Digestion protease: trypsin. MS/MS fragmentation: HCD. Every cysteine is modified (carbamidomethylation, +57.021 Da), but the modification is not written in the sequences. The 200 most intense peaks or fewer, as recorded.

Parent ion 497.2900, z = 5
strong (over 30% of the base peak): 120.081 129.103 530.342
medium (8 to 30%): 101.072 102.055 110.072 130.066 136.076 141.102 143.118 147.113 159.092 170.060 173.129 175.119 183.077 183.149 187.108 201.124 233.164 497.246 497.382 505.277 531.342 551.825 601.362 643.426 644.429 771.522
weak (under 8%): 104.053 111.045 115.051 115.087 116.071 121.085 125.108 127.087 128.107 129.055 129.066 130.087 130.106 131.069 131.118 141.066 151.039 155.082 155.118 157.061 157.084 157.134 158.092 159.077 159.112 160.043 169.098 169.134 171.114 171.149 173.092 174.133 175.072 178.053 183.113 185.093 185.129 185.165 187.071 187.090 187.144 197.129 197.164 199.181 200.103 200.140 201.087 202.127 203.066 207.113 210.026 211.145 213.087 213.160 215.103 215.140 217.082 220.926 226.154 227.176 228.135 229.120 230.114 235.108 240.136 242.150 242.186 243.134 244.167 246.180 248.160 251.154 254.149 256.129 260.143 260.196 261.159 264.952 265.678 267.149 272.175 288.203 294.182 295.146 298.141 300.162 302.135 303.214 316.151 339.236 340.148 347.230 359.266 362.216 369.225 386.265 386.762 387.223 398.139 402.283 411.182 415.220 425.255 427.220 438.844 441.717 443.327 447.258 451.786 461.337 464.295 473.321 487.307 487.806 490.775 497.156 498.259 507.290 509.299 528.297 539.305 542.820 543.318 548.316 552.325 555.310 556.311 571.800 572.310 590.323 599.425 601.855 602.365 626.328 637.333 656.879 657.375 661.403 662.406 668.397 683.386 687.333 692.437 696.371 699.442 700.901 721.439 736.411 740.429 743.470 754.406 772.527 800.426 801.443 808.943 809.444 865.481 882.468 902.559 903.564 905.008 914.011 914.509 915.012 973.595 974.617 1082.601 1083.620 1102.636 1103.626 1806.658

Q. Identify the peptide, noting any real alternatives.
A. LSDVLKPLTDAQVEAMKLGAVKR (0.90)

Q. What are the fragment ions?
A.
ion	m/z
imm Q	101.07
imm E	102.06
imm M	104.05
y1-NH3	158.09
a2	173.13
a2 isotope	174.13
y1	175.12
b2-H2O	183.11
b2	201.12
b2 isotope	202.13
internal GAV	228.14
internal LGA	242.15
y5++	265.68
b3-H2O	298.14
internal SDV	302.14
y2	303.21
b3	316.15
y7++	386.27
a4	387.22
y3	402.28
b4	415.22
b8-NH3++	425.26
internal PLTD	427.22
y8++	451.79
y4	473.32
y9++	487.31
y9++ isotope	487.81
internal PLTDA	498.26
y5	530.34
y5 isotope	531.34
y10-H2O++	542.82
y10-H2O++ isotope	543.32
y10++	551.83
y10++ isotope	552.33
y11++	601.36
y6	643.43
y6 isotope	644.43
y12-NH3++	656.88
y12-NH3++ isotope	657.38
y13++	700.90
y7	771.52
y7 isotope	772.53
y15-NH3++	800.43
y15++	808.94
y15++ isotope	809.44
y16++	865.48
y8	902.56
y8 isotope	903.56
y17-H2O++	905.01
y17++	914.01
y9	973.60
y10	1102.64

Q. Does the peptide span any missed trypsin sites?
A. Count: 2. Location: after K17 and K22.

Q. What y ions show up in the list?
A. y1, y2, y3, y4, y5, y6, y7, y8, y9, y10, y11, y13, y15, y16 and y17.

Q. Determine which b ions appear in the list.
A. b2, b3 and b4.

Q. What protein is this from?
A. Symplekin (SYMPK, Q92797), residues 546 to 568.